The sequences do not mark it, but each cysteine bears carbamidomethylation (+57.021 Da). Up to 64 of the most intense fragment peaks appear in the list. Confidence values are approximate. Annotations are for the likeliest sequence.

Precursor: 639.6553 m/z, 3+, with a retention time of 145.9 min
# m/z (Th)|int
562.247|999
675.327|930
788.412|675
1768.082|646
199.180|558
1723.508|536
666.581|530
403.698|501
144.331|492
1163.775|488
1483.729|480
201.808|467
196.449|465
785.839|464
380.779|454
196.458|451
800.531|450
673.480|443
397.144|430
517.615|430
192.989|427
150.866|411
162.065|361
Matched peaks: 562.25: y5, 675.33: y6, 788.41: y7, 199.18: a2
Interpretation: LLLDDMLEDAILNDGEK (confidence 60%)
Precursor neutral mass: 1915.944 Da

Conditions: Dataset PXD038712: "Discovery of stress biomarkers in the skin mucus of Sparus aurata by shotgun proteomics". The sample under study is from Sparus aurata. Experimental condition: material: skin mucus; treatment: hypoxia. Protease for the digest: trypsin. Source instrument: Q Exactive.